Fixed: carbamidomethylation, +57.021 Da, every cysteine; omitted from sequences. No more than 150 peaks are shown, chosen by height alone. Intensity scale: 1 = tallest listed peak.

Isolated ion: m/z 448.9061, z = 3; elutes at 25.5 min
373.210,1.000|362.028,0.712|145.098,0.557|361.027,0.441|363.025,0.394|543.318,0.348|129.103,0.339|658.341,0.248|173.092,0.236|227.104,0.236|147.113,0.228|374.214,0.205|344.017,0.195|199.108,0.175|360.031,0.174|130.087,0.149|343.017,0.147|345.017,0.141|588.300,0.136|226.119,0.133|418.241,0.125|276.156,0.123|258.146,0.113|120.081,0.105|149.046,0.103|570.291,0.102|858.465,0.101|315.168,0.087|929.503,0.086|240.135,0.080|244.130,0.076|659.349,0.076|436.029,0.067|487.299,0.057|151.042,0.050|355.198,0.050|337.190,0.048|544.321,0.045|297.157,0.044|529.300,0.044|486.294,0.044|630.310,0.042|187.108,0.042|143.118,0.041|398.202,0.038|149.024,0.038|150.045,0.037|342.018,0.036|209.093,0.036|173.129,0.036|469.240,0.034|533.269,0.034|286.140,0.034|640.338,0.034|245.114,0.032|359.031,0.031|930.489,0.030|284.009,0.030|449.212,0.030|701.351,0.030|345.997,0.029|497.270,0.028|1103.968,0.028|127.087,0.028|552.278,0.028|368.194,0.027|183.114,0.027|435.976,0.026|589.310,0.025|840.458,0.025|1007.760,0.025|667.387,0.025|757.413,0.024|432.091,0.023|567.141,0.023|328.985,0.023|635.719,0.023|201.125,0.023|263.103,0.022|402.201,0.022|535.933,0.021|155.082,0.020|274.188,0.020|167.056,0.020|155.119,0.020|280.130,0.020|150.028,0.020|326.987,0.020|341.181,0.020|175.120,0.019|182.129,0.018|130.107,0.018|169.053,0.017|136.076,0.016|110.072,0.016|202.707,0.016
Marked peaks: 129.10 is y_1-H2O | 130.09 is y_1-NH3 | 130.11 is y_1-H2O iso1 | 145.10 is a_2 | 147.11 is y_1 | 155.08 is b_2-H2O | 173.09 is b_2 | 173.13 is int TV-CO | 183.11 is int TV-H2O | 187.11 is y_3^2+ | 199.11 is int PE-CO | 201.13 is int TV | 209.09 is int PE-H2O | 227.10 is int PE | 244.13 is b_5^2+ | 258.15 is y_2-H2O | 276.16 is y_2 | 286.14 is b_6-NH3^2+ | 315.17 is int ADK | 355.20 is y_3-H2O | 373.21 is y_3 | 374.21 is y_3 iso1 | 398.20 is b_4-H2O | 469.24 is b_5-H2O | 486.29 is y_4 | 529.30 is y_10^2+ | 543.32 is y_5 | 544.32 is y_5 iso1 | 570.29 is b_6-H2O | 588.30 is b_6 | 640.34 is y_6-H2O | 658.34 is y_6 | 659.35 is y_6 iso1 | 757.41 is y_7 | 858.47 is y_8 | 929.50 is y_9
Interpretation: TADKATVN[+0.9840]GLPEK [0.99]
Molecular formula: C57H97N15O22
Theoretical neutral mass: 1343.6933 Da
Mass error: +2.4 ppm
Bond coverage: 11 of 12
Taxon: Homo sapiens

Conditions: The specimen is from Homo sapiens. The enzyme used for digestion was trypsin. The fragmentation method was HCD.